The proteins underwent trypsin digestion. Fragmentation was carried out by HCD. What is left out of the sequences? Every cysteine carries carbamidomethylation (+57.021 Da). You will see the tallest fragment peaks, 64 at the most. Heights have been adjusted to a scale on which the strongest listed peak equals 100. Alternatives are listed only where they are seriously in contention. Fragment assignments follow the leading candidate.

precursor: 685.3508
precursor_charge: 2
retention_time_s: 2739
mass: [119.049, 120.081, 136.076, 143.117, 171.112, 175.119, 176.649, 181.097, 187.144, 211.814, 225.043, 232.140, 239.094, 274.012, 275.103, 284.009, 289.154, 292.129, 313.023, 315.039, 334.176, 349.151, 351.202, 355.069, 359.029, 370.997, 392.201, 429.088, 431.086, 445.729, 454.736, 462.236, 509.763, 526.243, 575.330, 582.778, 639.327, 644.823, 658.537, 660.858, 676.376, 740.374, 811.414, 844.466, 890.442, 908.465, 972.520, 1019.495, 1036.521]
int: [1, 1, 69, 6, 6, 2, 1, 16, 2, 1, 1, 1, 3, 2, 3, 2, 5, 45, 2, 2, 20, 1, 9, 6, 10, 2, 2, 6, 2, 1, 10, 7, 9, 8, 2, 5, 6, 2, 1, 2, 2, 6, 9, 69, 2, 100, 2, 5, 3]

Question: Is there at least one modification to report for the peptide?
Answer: Yes. Modification(s): oxidation on M10.

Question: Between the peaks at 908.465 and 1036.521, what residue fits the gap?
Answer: The observed gap, 128.056, agrees with the residue mass of glutamine (Q), 128.059.

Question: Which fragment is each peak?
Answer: {"120.081": "Imm-F", "136.076": "Imm-Y", "143.117": "a_2", "171.112": "b_2", "175.119": "y_1", "232.140": "y_2", "292.129": "int YQ", "334.176": "b_3", "445.729": "y_8-H2O++", "454.736": "y_8++", "462.236": "b_4", "509.763": "y_9-H2O++", "526.243": "y_4", "575.330": "y_5-CH4SO", "639.327": "y_5", "676.376": "y_6-CH4SO", "740.374": "y_6", "811.414": "y_7", "844.466": "y_8-CH4SO", "908.465": "y_8", "972.520": "y_9-CH4SO", "1019.495": "y_9-NH3", "1036.521": "y_9"}

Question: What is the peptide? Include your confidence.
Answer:
1) GLYQPATIFM[+15.9949]GR: very strong, 99%

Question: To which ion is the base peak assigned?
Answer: m/z 908.465 = y_8; the last 8 residues (PATIFMGR), charge 1+.